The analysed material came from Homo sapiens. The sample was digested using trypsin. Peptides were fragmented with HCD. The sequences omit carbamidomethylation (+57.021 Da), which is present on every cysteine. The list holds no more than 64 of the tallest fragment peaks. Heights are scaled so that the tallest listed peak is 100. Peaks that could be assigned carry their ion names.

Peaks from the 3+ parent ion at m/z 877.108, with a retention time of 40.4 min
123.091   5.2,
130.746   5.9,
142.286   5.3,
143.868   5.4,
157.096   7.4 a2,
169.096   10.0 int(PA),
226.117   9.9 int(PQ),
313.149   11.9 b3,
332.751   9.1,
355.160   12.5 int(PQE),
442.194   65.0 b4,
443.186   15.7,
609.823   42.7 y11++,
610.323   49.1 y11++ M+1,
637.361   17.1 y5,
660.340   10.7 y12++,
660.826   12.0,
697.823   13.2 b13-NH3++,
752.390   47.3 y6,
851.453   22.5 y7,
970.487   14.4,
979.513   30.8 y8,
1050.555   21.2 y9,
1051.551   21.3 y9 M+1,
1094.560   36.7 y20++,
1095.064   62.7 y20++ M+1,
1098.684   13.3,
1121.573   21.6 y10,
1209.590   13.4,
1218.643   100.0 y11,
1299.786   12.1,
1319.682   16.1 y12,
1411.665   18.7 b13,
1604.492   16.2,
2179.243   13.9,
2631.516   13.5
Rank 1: SPQEPQQ(+0.98)GKTEVTPAAQVDVLYSR
How sure: 0.45
Other contenders: SPQEPQ(+0.98)QGKTEVTPAAQVDVLYSR - 0.40
Protein's organism: Homo sapiens